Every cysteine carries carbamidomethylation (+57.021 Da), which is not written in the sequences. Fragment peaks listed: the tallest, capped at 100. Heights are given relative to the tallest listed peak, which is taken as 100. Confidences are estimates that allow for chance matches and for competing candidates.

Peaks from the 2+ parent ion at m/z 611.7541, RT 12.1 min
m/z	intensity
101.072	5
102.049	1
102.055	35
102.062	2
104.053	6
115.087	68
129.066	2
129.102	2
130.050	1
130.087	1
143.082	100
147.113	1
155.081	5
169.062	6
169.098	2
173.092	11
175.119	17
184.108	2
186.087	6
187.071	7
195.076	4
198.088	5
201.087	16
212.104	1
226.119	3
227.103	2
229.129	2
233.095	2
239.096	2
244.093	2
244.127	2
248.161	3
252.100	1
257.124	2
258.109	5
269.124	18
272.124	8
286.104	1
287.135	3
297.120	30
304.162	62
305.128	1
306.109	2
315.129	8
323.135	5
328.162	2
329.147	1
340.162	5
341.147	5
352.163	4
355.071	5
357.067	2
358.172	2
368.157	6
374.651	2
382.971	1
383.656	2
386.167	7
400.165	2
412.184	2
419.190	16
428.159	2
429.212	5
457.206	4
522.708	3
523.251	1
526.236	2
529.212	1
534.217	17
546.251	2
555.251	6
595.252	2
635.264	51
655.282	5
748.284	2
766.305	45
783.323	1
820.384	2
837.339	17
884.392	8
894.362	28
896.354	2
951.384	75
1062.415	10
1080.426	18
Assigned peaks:
| m/z | ion |
|---|---|
| 101.072 | int GA-CO |
| 102.055 | imm(E) |
| 104.053 | imm(M) |
| 115.087 | a2 |
| 129.066 | int GA |
| 143.082 | b2 |
| 169.062 | int EG-H2O |
| 173.092 | int AE-CO |
| 175.119 | y1 |
| 186.087 | int GGA |
| 187.071 | int EG |
| 201.087 | int AE |
| 233.095 | int MT |
| 244.093 | int EGG |
| 244.127 | a3 |
| 258.109 | int AEG |
| 272.124 | b3 |
| 287.135 | y2-NH3 |
| 304.162 | y2 |
| 315.129 | int AEGG |
| 329.147 | b4 |
| 358.172 | a5 |
| 368.157 | b5-H2O |
| 374.651 | y6-H2O^2+ |
| 383.656 | y6^2+ |
| 386.167 | b5 |
| 419.190 | y3 |
| 429.212 | a6 |
| 457.206 | b6 |
| 534.217 | y4 |
| 635.264 | y5 |
| 766.305 | y6 |
| 837.339 | y7 |
| 894.362 | y8 |
| 951.384 | y9 |
| 1062.415 | y10-H2O |
| 1080.426 | y10 |
Putative peptide: AAEGGAMTDDER
Est. probability: 99%
PTMs: none
Elemental formula: C46H75N15O22S
Calculated monoisotopic mass: 1221.4932 Da
Backbone bonds with an ion: 10 of 11
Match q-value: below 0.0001
Source protein: DUF1013 domain-containing protein (Pden_2258, A1B4A6)
Position in protein: 175-186
Species: Paracoccus denitrificans
Neutral mass: 1221.494 Da
Order taken from the database: none

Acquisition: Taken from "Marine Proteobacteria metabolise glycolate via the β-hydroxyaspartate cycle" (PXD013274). Sampled organism(s): Paracoccus denitrificans PD1222. The study asks how marine Proteobacteria assimilate glyoxylate derived from glycolate, and proposes the β-hydroxyaspartate cycle. The proteome of Paracoccus denitrificans grown on glycolate was compared with growth on succinate, with four replicate cultures per carbon source. Sample details: strain: PD1222; material: cells; time: mid-exponential phase; extract: SDS lysate, tryptic peptides (SP3). Digestion enzyme: trypsin. Note that the instrument was Q Exactive.